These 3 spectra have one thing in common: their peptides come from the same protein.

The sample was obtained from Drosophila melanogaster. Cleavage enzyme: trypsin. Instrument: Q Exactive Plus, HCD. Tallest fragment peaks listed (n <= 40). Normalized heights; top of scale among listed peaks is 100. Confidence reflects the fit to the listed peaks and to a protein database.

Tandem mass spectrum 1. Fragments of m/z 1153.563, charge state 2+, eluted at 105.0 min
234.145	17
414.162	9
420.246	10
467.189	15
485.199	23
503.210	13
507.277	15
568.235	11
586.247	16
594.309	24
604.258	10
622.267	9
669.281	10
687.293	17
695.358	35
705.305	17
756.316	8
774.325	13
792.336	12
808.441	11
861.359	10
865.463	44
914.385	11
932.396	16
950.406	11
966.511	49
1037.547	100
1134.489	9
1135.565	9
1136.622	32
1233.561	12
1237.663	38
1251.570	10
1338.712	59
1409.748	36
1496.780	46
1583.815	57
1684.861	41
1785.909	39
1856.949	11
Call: SSTSSATTSSATTVATGLTSSSVSK
Confidence in the match: 99%
Other candidates: none in contention
Fragment ions: 234.145 y2 | 420.246 y4 | 503.210 b6-H2O | 507.277 y5 | 594.309 y6 | 604.258 b7-H2O | 622.267 b7 | 695.358 y7 | 705.305 b8-H2O | 792.336 b9-H2O | 808.441 y8 | 865.463 y9 | 950.406 b11-H2O | 966.511 y10 | 1037.547 y11 | 1136.622 y12 | 1237.663 y13 | 1251.570 b14-H2O | 1338.712 y14 | 1409.748 y15 | 1496.780 y16 | 1583.815 y17 | 1684.861 y18 | 1785.909 y19 | 1856.949 y20

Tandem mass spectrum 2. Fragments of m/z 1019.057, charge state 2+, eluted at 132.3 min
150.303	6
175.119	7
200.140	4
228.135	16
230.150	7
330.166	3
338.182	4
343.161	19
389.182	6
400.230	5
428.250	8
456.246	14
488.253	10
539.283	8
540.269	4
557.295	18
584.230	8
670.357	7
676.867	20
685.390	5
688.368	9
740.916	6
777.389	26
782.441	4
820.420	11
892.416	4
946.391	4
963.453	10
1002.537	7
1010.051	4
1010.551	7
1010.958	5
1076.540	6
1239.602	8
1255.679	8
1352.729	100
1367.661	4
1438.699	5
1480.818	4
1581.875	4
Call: NLDLTKPPGVGASVSIGQQR
Confidence in the match: 99%
Other candidates: none in contention
Fragment ions: 175.119 y1 | 200.140 a2 | 228.135 b2 | 230.150 int TK | 330.166 int DLT | 343.161 b3 | 428.250 a4 | 456.246 b4 | 488.253 y4 | 539.283 b5-H2O | 540.269 b5-NH3 | 557.295 b5 | 670.357 y6-H2O | 676.867 y14^2 | 685.390 b6 | 688.368 y6 | 740.916 y15^2 | 782.441 b7 | 1002.537 y10 | 1010.051 parent-H2O^2 | 1010.551 parent-NH3^2 | 1255.679 y13 | 1352.729 y14 | 1480.818 y15 | 1581.875 y16
Probable second peptide in the scan: QSAENAAQYIADPQFTER (2+), giving 777.389 y6 | 892.416 y7 | 963.453 y8 | 1076.540 y9 | 1239.602 y10 | 1367.661 y11 | 1438.699 y12

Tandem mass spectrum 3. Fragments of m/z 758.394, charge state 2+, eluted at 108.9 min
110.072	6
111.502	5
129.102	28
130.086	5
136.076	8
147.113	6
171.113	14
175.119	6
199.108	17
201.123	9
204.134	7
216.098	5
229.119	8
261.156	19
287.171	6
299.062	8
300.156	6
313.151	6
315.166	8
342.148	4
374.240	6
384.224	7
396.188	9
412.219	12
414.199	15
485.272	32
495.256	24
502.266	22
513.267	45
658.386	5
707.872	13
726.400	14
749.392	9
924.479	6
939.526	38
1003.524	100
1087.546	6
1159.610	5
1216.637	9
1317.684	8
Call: TPTGGVPM[+15.9949]TGNLLGGK
Confidence in the match: 99%
Other candidates: none in contention
Fragment ions: 129.102 y1-H2O | 130.086 y1-NH3 | 147.113 y1 | 171.113 a2 | 199.108 b2 | 204.134 y2 | 216.098 int TGG | 261.156 y3 | 300.156 b3 | 313.151 int PTGG | 315.166 int TGGV | 374.240 y4 | 396.188 b5-H2O | 412.219 int PTGGV | 414.199 b5 | 485.272 a6 | 495.256 b6-H2O | 502.266 y10^2 | 513.267 b6 | 658.386 y7 | 707.872 y15^2 | 726.400 parent-CH4SO^2 | 749.392 parent-H2O^2 | 939.526 y10-CH4SO | 1003.524 y10 | 1159.610 y12 | 1216.637 y13 | 1317.684 y14

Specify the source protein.
CIN85 and CD2AP related, isoform J (cindr, A0A0B4KI34).

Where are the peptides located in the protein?
NLDLTKPPGVGASVSIGQQR (497-516), SSTSSATTSSATTVATGLTSSSVSK (517-541), TPTGGVPMTGNLLGGK (570-585).

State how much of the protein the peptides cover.
61 of 941 residues, which is 6%.